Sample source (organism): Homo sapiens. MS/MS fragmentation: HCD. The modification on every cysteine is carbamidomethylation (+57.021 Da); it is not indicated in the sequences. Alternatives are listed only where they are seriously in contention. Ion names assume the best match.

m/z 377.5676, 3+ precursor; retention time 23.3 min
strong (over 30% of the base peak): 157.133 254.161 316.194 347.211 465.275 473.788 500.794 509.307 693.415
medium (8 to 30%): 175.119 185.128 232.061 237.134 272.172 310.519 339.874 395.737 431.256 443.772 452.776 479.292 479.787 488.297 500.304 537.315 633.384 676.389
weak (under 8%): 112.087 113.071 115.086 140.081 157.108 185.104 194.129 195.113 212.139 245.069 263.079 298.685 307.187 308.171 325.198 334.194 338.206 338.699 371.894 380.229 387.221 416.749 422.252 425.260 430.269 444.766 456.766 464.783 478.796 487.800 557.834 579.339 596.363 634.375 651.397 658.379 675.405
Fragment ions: y1 (175.119), y2 (272.172), y5 (596.363), y5 2+ (298.685), y6 (693.415), y6 2+ (347.211), y7 2+ (425.260), y8 2+ (473.788), y8 3+ (316.194), y9 2+ (509.307), y9 3+ (339.874), b2 (185.128), b8 2+ (430.269), b9 2+ (478.796), y1-H2O (157.108), y2-H2O (254.161), y5-NH3 (579.339), y6-NH3 (676.389), y6-NH3 2+ (338.699), y7-NH3 2+ (416.749), y8-NH3 2+ (465.275), y9-NH3 2+ (500.794), a2 (157.133), prec-NH3 3+ (371.894), internal PP (195.113), internal APR (325.198), internal APRP (422.252), internal PRPPAR (675.405), imm(R-NH3) (112.087)
Top hit: IAPRPPARPR
Chance of being right: 99%
Mods: none
Chemical formula: C50H87N19O11
Precursor error: -2.0 ppm
Backbone bonds with an ion: 7 of 9
Protein: Phosphatidylinositol polyphosphate 5-phosphatase type IV (INPP5E, Q9NRR6)
Species: Homo sapiens
Order taken from the database: P6-R8